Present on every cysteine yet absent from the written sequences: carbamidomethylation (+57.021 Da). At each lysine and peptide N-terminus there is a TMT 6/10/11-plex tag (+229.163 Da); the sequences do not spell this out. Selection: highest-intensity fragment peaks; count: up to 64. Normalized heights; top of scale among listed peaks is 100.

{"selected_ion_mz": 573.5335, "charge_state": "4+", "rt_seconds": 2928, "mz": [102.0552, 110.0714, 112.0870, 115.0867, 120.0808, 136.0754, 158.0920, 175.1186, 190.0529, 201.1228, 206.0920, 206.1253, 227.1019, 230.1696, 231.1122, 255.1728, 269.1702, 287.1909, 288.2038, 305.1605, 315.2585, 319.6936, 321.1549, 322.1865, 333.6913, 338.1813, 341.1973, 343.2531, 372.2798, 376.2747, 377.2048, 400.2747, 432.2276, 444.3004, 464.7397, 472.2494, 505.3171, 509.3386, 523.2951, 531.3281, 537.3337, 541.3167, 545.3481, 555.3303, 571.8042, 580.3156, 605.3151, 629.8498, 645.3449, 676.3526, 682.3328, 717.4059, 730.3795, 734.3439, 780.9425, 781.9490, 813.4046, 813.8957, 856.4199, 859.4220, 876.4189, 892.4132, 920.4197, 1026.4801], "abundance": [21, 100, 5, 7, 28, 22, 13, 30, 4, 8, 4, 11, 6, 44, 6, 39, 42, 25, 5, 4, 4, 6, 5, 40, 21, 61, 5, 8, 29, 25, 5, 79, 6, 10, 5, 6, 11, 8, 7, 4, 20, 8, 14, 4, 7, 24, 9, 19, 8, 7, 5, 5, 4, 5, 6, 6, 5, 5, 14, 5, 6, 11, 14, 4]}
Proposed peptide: GLHEFDSLRDP(ox)EVNDFR
Probability: 50%
Precursor neutral mass: 2290.105 Da
Fragment ions:
mz,ion
175.1186,y1 +R
322.1865,y2 +F
892.4132,y7
682.3328,y11++
287.1909,b1 +G
400.2747,b2 +L
537.3337,b3 +H
269.1702,b3++
333.6913,b4++ +E
464.7397,b6++ +FD
158.0920,y1-NH3
305.1605,y2-NH3
372.2798,a2
509.3386,a3
201.1228,int(SL)
472.2494,int(DSLR)
102.0552,imm. E
110.0714,imm. H
112.0870,imm. R-NH3
120.0808,imm. F
230.1696,whole tag

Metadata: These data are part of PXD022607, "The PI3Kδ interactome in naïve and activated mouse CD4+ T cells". Source species: Mus musculus. The sample: material: CD4+ T cell blasts; extract: streptavidin affinity purification; mixed: p110δ-AviTag vs control pull-down, unstimulated vs TCR-stimulated. Digestion of the proteins employed trypsin. Acquired on Q Exactive Plus with HCD.